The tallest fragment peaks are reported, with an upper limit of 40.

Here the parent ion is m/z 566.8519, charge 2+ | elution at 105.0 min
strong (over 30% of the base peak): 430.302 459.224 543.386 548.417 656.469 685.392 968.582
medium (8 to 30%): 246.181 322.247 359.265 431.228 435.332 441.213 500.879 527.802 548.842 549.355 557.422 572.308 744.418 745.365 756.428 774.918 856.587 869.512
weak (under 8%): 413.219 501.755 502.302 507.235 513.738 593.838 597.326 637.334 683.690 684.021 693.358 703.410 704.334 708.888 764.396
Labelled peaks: 246.181 (y2), 359.265 (y3), 430.302 (y4), 543.386 (y5), 656.469 (y6), 856.587 (y8), 459.224 (b4-H2O), 572.308 (b5-H2O), 685.392 (b6-H2O), 756.428 (b7-H2O), 869.512 (b8-H2O), 968.582 (b9-H2O)
Leading candidate: EFSLLLALVK
P(correct): 99%
PTMs: none | Monoisotopic mass: 1131.6903 Da | Intensity explained: 59% | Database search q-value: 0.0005 | Order not fixed by the main ion series: E1-F2, S3-L4, V9-K10

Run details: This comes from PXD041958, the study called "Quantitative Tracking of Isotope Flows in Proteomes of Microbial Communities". Sample details: organism: acid mine drainage microbial community; material: biofilm; time: time point 0; setting: laboratory bioreactor, 40 °C, aerobic. The protease here was trypsin. Acquisition details: instrument LTQ Orbitrap Velos, fragmentation CID.